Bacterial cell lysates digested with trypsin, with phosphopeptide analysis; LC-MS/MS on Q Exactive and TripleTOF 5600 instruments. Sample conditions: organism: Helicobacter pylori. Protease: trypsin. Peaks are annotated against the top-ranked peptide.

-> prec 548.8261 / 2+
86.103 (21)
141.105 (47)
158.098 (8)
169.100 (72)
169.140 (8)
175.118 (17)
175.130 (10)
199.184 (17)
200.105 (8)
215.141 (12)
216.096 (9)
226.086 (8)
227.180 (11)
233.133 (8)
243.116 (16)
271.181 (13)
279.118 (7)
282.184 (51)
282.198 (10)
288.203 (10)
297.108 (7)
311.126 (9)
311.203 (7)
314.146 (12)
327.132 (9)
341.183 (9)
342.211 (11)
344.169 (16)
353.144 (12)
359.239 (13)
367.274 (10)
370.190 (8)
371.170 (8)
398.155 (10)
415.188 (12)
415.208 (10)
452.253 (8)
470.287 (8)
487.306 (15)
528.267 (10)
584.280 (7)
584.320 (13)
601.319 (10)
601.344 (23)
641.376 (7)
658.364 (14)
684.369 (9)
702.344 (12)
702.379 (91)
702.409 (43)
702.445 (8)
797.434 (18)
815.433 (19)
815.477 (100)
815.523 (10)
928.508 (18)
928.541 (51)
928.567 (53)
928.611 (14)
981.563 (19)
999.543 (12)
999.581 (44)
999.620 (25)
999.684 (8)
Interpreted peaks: 141.105 (a2+); 169.100 (b2+); 175.118 (y1+); 200.105 (int(QA)); 215.141 (int(LT)); 271.181 (y2-NH3+); 282.184 (b3+); 288.203 (y2+); 314.146 (int(NQA)); 342.211 (y3-NH3+); 359.239 (y3+); 487.306 (y4+); 584.320 (y5-NH3+); 601.344 (y5+); 684.369 (y6-H2O+); 702.379 (y6+); 815.477 (y7+); 928.567 (y8+); 999.581 (y9+)
Rank 1: PALLTNQALR, 99%
Modified residues: none | Molecular formula: C48H85N15O14 | Calculated mass: 1095.6400 Da | Mass error: -2.2 ppm | Backbone bonds with an ion: 9 of 9 | Observed mass: 1095.638 Da